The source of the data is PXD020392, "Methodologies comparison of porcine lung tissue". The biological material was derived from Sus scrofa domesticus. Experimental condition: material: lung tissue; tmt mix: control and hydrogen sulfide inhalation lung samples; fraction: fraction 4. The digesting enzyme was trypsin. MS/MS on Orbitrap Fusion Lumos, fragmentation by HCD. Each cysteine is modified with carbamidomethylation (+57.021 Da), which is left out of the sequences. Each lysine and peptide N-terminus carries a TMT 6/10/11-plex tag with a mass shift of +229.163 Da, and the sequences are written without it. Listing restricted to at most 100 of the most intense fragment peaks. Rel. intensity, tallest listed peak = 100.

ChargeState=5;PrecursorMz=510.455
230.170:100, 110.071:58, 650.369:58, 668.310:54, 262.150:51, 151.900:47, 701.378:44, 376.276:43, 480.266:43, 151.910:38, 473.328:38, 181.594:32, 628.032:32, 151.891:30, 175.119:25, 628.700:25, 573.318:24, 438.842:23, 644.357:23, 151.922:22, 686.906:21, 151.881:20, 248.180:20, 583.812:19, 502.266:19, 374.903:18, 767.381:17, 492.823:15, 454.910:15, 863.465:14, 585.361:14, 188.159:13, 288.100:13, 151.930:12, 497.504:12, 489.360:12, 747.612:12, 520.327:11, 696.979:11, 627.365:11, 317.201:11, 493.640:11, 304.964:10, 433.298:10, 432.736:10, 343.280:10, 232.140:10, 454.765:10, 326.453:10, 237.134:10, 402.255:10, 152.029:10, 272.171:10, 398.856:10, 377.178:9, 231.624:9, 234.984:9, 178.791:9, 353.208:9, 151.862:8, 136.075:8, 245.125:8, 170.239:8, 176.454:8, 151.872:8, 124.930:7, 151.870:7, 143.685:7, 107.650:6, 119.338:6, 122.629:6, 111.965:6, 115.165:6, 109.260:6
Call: SYLGPPHQGPPM[+15.9949]HHVPGHDSR [0.90]
PTMs: oxidation on M12; Molecular formula: C109[13C]4H167N34[15N]O31S; Backbone bonds with an ion: 9 of 20; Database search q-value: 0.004; Precursor neutral mass: 2547.239 Da; Residues the ladder does not order: L3-G4, P5-G9, P10-H14, P16-H18
Peak annotations: 230.170 = cleaved tag, 110.071 = H immonium, 650.369 = b4, 668.310 = y6, 262.150 = y2, 480.266 = b2, 175.119 = y1, 583.812 = b9++, 767.381 = y7, 317.201 = b1, 377.178 = y3, 136.075 = Y immonium, 245.125 = y2-NH3